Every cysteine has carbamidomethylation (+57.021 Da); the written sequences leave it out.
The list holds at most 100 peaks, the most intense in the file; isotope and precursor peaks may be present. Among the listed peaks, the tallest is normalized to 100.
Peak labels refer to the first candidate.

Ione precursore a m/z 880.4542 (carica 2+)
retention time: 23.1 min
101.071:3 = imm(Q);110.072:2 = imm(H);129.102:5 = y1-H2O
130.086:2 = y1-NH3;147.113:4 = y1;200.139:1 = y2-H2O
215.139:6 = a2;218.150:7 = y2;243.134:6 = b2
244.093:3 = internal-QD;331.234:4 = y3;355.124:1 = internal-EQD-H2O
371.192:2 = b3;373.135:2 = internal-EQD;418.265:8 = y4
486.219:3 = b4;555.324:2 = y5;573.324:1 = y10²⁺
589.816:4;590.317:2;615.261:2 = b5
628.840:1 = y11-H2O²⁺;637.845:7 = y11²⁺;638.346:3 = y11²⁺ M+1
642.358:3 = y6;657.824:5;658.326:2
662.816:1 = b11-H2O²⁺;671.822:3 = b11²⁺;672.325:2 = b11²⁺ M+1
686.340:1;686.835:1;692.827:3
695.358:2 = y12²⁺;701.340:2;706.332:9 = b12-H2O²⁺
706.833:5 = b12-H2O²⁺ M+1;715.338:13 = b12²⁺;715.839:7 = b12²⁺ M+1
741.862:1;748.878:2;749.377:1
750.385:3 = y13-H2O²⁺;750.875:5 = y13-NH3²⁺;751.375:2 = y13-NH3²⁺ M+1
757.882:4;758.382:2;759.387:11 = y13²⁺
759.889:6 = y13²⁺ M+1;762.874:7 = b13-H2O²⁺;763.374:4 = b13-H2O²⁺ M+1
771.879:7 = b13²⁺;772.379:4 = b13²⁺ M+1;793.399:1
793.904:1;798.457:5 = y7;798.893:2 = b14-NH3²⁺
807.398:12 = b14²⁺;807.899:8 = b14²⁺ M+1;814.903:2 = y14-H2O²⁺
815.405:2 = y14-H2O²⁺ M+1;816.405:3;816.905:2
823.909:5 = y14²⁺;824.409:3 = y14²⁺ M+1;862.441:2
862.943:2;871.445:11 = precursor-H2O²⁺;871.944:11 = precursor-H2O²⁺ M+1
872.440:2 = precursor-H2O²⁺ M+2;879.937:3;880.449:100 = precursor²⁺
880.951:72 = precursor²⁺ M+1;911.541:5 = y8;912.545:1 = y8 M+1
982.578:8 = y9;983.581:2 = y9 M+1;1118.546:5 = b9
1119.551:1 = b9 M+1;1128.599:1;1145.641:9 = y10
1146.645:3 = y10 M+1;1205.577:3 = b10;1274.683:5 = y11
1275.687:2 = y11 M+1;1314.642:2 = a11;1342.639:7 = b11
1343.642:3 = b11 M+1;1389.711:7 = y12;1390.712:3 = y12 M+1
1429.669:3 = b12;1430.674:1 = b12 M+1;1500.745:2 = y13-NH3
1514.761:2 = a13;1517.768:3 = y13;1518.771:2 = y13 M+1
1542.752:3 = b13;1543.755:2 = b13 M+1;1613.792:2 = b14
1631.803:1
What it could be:
- LEQDEYALRSHSLAK (prob. 0.99)
Molecular formula: C76H122N22O26 | Error: +2.1 ppm | Cleavages seen: 14 of 14 | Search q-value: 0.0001 | Precursor neutral mass: 1758.894 Da

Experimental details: Source species: Homo sapiens. The sample: material: right atrium biopsy; clinical group: mitral valve regurgitation; fraction: 2. Enzyme used for proteolysis: trypsin. Spectra were acquired by HCD fragmentation; the instrument was Q Exactive.